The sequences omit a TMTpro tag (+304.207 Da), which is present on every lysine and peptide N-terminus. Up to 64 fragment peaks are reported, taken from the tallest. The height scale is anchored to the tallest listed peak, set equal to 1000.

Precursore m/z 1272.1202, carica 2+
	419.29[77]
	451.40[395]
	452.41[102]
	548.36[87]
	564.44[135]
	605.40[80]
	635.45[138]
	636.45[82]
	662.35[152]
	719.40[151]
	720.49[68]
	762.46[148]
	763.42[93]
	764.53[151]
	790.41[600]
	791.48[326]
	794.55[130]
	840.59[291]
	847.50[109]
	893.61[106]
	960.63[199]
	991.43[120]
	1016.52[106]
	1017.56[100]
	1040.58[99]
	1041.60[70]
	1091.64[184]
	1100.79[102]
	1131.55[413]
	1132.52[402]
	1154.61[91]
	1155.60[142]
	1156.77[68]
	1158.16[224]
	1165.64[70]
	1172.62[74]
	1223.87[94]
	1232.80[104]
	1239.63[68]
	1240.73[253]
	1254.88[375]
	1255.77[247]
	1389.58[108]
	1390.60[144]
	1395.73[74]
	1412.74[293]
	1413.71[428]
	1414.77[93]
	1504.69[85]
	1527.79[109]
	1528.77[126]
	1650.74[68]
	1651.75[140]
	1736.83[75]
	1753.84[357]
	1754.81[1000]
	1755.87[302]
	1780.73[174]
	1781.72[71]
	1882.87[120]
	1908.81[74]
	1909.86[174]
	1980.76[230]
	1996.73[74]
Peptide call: NENGAPEDEENFEEAIK
Estimated confidence: 0.99
Not ruled out: none close
PTMs: only the fixed ones; Monoisotopic mass: 2542.2320 Da; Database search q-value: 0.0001; Protein: NEDD8-activating enzyme E1 regulatory subunit (NAE1, Q13564); Position in protein: 254-270; Measured neutral mass: 2542.226 Da
Fragment matches:
ion	m/z
b5	790.41
b8	1131.55
y1	451.40
y12	1753.84
b5 isotope	791.48
y9	1412.74
b3	662.35
b4	719.40
y4	764.53
a5	762.46
y3	635.45
y2	564.44
y10 isotope	1528.77
y10	1527.79
b10	1389.58
y5	893.61
b7	1016.52
y1 isotope	452.41
y6	1040.58
y7	1154.61
b2	548.36
b1	419.29
y12-NH3	1736.83
y9-NH3	1395.73
b14	1908.81
y6 isotope	1041.60
b4 isotope	720.49
b12	1650.74

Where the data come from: Sample: Homo sapiens. Conditions of this sample: strain: HEK293T; material: cultured cells; extract: AHA-labelled newly synthesized proteins, streptavidin enrichment. enzyme=trypsin. For these measurements the instrument was Orbitrap Fusion Lumos and fragmentation was done by CID. Low-resolution MS/MS; allow 0.5 m/z on fragment masses.